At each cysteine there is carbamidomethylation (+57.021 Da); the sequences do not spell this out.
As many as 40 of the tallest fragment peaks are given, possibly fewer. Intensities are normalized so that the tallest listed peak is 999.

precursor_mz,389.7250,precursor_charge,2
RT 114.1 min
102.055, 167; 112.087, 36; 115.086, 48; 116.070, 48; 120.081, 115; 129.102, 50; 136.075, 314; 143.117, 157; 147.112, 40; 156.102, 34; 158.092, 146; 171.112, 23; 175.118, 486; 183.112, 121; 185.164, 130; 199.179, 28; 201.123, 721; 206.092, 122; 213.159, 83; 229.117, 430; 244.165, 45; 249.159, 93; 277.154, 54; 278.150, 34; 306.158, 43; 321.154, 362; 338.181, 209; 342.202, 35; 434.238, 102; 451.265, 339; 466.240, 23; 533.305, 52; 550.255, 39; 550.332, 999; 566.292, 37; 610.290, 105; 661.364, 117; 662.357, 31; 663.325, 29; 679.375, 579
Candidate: unidentified
Precursor neutral mass: 777.435 Da

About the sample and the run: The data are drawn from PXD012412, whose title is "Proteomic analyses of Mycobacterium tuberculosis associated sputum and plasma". The study's record names Mycobacterium tuberculosis and Homo sapiens. Sample conditions: extract: FASP tryptic digest. Protease: trypsin. How were the spectra acquired? On Q Exactive, using HCD.